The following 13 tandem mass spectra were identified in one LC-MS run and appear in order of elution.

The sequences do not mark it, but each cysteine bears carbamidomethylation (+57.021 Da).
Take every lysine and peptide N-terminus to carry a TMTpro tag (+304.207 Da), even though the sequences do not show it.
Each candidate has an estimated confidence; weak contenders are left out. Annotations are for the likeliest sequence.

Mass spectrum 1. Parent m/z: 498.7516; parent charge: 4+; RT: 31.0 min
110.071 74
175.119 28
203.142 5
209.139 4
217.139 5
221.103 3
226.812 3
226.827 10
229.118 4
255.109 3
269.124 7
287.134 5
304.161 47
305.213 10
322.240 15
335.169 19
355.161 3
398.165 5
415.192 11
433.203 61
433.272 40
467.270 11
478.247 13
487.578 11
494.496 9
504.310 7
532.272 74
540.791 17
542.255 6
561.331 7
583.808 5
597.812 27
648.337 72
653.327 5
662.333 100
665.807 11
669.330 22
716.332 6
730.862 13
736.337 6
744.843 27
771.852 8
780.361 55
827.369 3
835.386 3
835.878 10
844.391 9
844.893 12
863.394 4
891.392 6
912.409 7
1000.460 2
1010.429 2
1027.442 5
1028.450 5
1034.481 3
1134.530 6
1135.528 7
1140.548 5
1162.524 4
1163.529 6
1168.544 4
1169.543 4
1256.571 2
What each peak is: 110.071 is Imm-H, 175.119 is y1+, 229.118 is int VE, 287.134 is y2-NH3+, 304.161 is y2+, 305.213 is intact tag, 335.169 is y5++, 415.192 is y3-H2O+, 433.203 is y3+, 433.272 is b1+, 487.578 is b10+++, 494.496 is p-NH3++++, 504.310 is b2+, 532.272 is y4+, 540.791 is b7++, 561.331 is b3+, 597.812 is b8++, 653.327 is b9-H2O++, 662.333 is b9++, 665.807 is y10++, 669.330 is y5+, 716.332 is y11++, 730.862 is b10++, 736.337 is y12-NH3++, 744.843 is y12++, 771.852 is y13-NH3++, 780.361 is y13++, 912.409 is y7+, 1027.442 is y8+, 1028.450 is y8+ 13C
Interpretation: QAGTFRDNEHVEER
Confidence in the match: confident

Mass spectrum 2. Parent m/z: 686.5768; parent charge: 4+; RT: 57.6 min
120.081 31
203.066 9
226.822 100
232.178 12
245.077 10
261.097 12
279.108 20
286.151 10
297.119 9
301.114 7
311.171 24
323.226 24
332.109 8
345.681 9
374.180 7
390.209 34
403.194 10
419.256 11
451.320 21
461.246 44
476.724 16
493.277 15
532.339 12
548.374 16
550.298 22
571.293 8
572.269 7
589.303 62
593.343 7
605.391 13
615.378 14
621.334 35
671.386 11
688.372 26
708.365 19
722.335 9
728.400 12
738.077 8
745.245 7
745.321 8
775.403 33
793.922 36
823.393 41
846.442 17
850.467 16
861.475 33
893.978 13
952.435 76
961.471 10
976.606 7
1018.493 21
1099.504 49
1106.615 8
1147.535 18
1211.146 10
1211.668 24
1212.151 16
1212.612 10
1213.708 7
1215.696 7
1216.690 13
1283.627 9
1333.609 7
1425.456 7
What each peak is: 120.081 is Imm-F, 203.066 is int SD, 245.077 is int DE, 286.151 is y6-H2O++, 332.109 is int SDE, 390.209 is y4+, 461.246 is y5+, 493.277 is b2+, 550.298 is b3+, 571.293 is y6-H2O+, 589.303 is y6+, 593.343 is a4+, 621.334 is b4+, 688.372 is y7+, 708.365 is b5+, 775.403 is y8+, 823.393 is b6+, 846.442 is y9+, 952.435 is b7+, 961.471 is y10+, 1018.493 is y11+, 1099.504 is b8+, 1147.535 is y12+, 1283.627 is b10+
Interpretation: GMGASDEFIAQGQEGDASVQAGGTR
Confidence in the match: confident

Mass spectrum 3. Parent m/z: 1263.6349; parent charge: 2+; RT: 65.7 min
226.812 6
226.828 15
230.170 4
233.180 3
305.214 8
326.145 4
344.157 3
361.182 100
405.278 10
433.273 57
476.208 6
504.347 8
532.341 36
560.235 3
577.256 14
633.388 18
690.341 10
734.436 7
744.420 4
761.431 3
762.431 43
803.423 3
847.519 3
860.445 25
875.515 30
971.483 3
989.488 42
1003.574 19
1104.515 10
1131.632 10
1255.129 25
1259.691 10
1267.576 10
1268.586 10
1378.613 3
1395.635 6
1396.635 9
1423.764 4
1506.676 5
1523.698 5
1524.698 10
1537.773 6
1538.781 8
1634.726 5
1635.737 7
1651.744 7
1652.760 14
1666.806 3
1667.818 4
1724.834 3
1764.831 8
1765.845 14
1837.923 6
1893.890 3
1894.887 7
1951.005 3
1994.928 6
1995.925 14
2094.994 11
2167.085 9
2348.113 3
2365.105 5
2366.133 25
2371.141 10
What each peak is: 305.214 is intact tag, 344.157 is y3-NH3+, 361.182 is y3+, 405.278 is a1+, 433.273 is b1+, 476.208 is y4+, 504.347 is a2+, 532.341 is b2+, 560.235 is y5-NH3+, 577.256 is y5+, 633.388 is b3+, 690.341 is y6+, 734.436 is a4+, 744.420 is b4-H2O+, 762.431 is b4+, 803.423 is y7+, 847.519 is a5+, 860.445 is y8+, 875.515 is b5+, 971.483 is y9-H2O+, 989.488 is y9+, 1003.574 is b6+, 1104.515 is y10+, 1131.632 is b7+, 1255.129 is p-NH3++, 1259.691 is b8+, 1267.576 is y11+, 1268.586 is y11+ 13C, 1378.613 is y12-NH3+, 1395.635 is y12+, 1396.635 is y12+ 13C, 1506.676 is y13-NH3+, 1523.698 is y13+, 1537.773 is b10+, 1538.781 is b10+ 13C, 1634.726 is y14-NH3+, 1635.737 is y14-NH3+ 13C, 1651.744 is y14+, 1764.831 is y15+, 1765.845 is y15+ 13C, 1893.890 is y16+, 1994.928 is y17+, 1995.925 is y17+ 13C
Interpretation: QVTEIQQQYDEGLITDGER
Confidence in the match: confident

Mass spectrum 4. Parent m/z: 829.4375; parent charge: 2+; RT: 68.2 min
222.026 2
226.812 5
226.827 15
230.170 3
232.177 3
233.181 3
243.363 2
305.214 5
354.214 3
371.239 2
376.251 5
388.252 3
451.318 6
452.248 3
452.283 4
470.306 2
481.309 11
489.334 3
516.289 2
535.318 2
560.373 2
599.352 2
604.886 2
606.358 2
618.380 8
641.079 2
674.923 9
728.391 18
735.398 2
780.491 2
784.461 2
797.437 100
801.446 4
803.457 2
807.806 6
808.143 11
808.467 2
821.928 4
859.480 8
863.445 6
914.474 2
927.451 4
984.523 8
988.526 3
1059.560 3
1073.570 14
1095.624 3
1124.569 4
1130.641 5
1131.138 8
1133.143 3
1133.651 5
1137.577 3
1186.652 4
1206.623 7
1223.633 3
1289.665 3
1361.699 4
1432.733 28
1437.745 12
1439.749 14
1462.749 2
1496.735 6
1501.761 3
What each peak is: 305.214 is intact tag, 354.214 is y3-NH3+, 371.239 is y3+, 452.248 is b1+, 470.306 is y4+, 535.318 is b2-CH4SO+, 606.358 is b3-CH4SO+, 735.398 is b4-CH4SO+, 797.437 is p-CH4SO++, 859.480 is y7+, 927.451 is b5+, 988.526 is y8+, 1059.560 is y9+, 1124.569 is b7-CH4SO+, 1206.623 is y10+, 1223.633 is b8-CH4SO+
Interpretation: M(ox)FAEQFNVPVR
Confidence in the match: fairly confident

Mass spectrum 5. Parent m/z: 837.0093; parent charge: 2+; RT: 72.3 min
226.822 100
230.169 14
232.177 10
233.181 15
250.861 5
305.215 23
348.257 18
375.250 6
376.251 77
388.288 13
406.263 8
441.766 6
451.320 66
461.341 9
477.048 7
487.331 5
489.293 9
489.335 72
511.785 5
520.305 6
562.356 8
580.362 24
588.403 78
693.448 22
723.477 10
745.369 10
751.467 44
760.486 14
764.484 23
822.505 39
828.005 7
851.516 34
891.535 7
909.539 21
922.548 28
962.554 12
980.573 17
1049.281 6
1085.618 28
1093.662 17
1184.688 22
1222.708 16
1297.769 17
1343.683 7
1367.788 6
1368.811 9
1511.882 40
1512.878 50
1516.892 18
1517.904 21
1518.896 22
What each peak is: 305.215 is intact tag, 348.257 is a1+, 376.251 is b1+, 451.320 is y1+, 461.341 is a2+, 489.335 is b2+, 562.356 is y2-H2O+, 580.362 is y2+, 588.403 is b3+, 693.448 is y3+, 723.477 is a4+, 751.467 is b4+, 764.484 is y4+, 822.505 is b5+, 828.005 is p-H2O++, 851.516 is y5+, 909.539 is b6+, 922.548 is y6+, 980.573 is b7+, 1085.618 is y7+, 1093.662 is b8+, 1184.688 is y8+, 1222.708 is b9+, 1297.769 is y9+
Interpretation: AIVYASALEK
Confidence in the match: confident

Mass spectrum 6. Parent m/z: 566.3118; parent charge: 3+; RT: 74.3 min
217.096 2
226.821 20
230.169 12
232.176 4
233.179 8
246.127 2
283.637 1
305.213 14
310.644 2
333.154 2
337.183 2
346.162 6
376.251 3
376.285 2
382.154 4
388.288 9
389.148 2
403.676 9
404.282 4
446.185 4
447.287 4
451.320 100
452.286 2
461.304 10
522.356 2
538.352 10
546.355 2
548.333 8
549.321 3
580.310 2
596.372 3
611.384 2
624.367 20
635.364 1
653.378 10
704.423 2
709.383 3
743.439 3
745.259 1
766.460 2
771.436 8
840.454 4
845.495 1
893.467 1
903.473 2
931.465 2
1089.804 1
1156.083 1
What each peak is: 305.213 is intact tag, 376.285 is a1+, 389.148 is int CLD, 404.282 is b1+, 451.320 is y1+, 461.304 is b2+, 538.352 is y2+, 596.372 is a3+, 624.367 is b3+, 635.364 is y3-H2O+, 653.378 is y3+, 743.439 is a4+, 766.460 is y4+, 771.436 is b4+, 903.473 is a5+, 931.465 is b5+
Interpretation: VGYFCLDSK
Confidence in the match: confident

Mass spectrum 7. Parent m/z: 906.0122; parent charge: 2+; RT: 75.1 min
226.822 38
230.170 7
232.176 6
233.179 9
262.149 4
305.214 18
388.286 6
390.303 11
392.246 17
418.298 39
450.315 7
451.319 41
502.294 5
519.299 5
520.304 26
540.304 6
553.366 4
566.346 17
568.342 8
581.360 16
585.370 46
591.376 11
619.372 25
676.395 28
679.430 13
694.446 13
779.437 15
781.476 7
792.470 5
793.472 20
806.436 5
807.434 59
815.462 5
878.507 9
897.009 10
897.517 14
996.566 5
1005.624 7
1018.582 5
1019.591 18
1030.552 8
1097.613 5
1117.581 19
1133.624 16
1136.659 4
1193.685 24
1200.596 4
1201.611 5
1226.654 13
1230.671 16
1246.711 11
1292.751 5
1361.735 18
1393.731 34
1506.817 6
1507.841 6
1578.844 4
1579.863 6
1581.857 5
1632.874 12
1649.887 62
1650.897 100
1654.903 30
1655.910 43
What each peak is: 262.149 is y2+, 305.214 is intact tag, 390.303 is a1+, 418.298 is b1+, 553.366 is a2+, 568.342 is y5-NH3+, 581.360 is b2+, 585.370 is y5+, 694.446 is b3+, 781.476 is b4+, 815.462 is y7+, 897.009 is p-H2O++, 897.517 is p-H2O++ 13C, 996.566 is b6+, 1030.552 is y9+, 1097.613 is b7+, 1117.581 is y10+, 1226.654 is b8+, 1230.671 is y11+, 1393.731 is y12+
Interpretation: LYLSSQTEPLLSR
Confidence in the match: confident

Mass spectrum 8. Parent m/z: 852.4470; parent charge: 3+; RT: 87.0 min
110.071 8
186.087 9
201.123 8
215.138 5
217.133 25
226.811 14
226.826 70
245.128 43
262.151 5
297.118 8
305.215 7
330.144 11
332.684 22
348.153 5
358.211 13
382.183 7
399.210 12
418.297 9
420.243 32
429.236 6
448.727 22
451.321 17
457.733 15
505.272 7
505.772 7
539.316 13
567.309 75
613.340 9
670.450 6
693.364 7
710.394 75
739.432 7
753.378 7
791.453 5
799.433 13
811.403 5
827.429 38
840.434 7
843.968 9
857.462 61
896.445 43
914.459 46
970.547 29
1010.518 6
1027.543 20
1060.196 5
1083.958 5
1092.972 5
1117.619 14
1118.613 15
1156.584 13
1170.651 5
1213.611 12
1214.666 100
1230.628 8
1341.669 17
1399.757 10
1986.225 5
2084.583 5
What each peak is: 110.071 is Imm-H, 186.087 is int GQ, 201.123 is int SL, 215.138 is int TI, 245.128 is y2-NH3+, 262.151 is y2+, 305.215 is intact tag, 358.211 is int PFI, 382.183 is y3-NH3+, 399.210 is y3+, 420.243 is b1+, 429.236 is y7++, 539.316 is a2+, 567.309 is b2+, 613.340 is y5+, 693.364 is y6-NH3+, 710.394 is y6+, 799.433 is a4+, 827.429 is b4+, 840.434 is y7-NH3+, 857.462 is y7+, 896.445 is b5-H2O+, 914.459 is b5+, 970.547 is y8+, 1027.543 is b6+, 1117.619 is y9+, 1118.613 is y9+ 13C, 1156.584 is b7+, 1213.611 is b8+, 1214.666 is y10+, 1341.669 is b9+, 1399.757 is y12+
Interpretation: DFPYSLEGQPFIFPTIHSR
Confidence in the match: confident

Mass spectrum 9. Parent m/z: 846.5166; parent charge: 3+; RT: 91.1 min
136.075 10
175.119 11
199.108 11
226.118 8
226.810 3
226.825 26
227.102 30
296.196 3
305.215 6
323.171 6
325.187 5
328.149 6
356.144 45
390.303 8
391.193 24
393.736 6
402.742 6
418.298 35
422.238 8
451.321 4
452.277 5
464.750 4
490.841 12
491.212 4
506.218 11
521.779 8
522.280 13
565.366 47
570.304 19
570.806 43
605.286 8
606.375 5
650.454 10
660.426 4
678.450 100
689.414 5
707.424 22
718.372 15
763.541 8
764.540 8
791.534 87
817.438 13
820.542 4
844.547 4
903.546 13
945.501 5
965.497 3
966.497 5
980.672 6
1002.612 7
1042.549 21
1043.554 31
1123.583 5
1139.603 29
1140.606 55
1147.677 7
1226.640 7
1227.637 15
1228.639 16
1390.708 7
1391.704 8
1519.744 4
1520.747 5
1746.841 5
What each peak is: 305.215 is intact tag, 390.303 is a1+, 418.298 is b1+, 451.321 is y1+, 490.841 is y3++, 660.426 is b3+, 707.424 is y14+++, 844.547 is b5+, 980.672 is y3+
Interpretation: LLEALEGVVDVDPKK
Confidence in the match: fairly confident
Probable second peptide in the scan: LFLIPEEYSPPQVLVDTDR/3 at m/z 845.79, with 175.119 is y1+, 391.193 is y3+, 506.218 is y4+, 565.366 is b2+, 605.286 is y5+, 678.450 is b3+, 718.372 is y6+, 791.534 is b4+, 817.438 is y7+, 945.501 is y8+, 1042.549 is y9+, 1139.603 is y10+, 1226.640 is y11+

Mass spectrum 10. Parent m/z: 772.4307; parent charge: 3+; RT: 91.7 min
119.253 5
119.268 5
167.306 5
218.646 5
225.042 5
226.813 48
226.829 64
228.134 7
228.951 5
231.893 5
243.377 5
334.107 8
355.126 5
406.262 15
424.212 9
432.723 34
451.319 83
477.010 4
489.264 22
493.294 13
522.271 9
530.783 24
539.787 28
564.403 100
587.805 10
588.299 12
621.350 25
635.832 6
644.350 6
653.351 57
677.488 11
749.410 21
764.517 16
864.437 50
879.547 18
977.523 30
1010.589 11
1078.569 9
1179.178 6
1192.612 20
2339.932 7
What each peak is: 228.134 is int NL, 334.107 is int MDS, 406.262 is b1+, 451.319 is y1+, 493.294 is b2+, 564.403 is y2+, 621.350 is b3+, 677.488 is y3+, 749.410 is b4+, 764.517 is y4+, 864.437 is b5+, 879.547 is y5+, 977.523 is b6+, 1010.589 is y6+, 1078.569 is b7+, 1192.612 is b8+
Interpretation: TSQQDLTNLMDSLLK
Confidence in the match: confident

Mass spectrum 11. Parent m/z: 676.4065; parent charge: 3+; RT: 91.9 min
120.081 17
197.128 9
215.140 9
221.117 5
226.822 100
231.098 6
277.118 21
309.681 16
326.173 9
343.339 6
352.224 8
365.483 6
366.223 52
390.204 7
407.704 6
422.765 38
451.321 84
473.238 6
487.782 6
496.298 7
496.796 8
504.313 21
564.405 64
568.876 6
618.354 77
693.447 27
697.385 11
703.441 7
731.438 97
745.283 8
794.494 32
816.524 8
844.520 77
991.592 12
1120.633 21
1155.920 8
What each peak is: 120.081 is Imm-F, 197.128 is int IT-H2O, 215.140 is int IT, 231.098 is int TE, 277.118 is int FE, 390.204 is int LFE, 451.321 is y1+, 504.313 is b2+, 564.405 is y2+, 618.354 is b3+, 693.447 is y3+, 703.441 is a4+, 731.438 is b4+, 794.494 is y4+, 816.524 is a5+, 844.520 is b5+, 991.592 is b6+, 1120.633 is b7+
Interpretation: AQNLLFEITELK
Confidence in the match: confident

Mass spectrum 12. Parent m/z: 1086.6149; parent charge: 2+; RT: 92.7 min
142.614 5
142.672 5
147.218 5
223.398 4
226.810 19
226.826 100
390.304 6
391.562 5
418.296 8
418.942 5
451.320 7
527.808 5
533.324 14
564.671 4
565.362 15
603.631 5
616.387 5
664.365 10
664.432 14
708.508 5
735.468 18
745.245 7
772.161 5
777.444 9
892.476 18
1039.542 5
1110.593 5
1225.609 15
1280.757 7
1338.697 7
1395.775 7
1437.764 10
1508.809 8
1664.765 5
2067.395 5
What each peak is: 390.304 is a1+, 418.296 is b1+, 451.320 is y1+, 533.324 is b2+, 565.362 is y2+, 664.365 is b3+, 664.432 is y3+, 735.468 is y4+, 777.444 is b4+, 892.476 is b5+, 1039.542 is b6+, 1110.593 is b7+, 1225.609 is b8+, 1280.757 is y9+, 1338.697 is b9+, 1395.775 is y10+, 1437.764 is b10+, 1508.809 is b11+
Interpretation: IDMIDFADLVAVNK
Confidence in the match: confident

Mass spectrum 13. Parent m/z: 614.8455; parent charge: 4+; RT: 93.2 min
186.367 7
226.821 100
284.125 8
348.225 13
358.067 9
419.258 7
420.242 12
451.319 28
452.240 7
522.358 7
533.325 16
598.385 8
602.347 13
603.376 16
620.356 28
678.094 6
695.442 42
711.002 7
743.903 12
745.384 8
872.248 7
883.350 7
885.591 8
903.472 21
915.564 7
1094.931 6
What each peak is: 284.125 is int PAD, 348.225 is y3++, 420.242 is b1+, 451.319 is y1+, 533.325 is b2+, 598.385 is y2+, 602.347 is b3-H2O+, 620.356 is b3+, 695.442 is y3+, 903.472 is b6+
Interpretation: DISPADLSDLVMTVPFK
Confidence in the match: fairly confident

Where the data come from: The origin of the sample is Bdellovibrio bacteriovorus HD100. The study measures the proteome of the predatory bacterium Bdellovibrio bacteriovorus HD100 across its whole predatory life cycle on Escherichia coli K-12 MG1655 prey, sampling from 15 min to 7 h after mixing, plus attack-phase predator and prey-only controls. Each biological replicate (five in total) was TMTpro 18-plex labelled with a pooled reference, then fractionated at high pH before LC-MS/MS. Recorded for this sample: strain: HD100 and K-12 MG1655; material: cell pellet; genotype: wild type; medium: Ca/HEPES buffer. Digestion: trypsin. The data come from Orbitrap Fusion Lumos.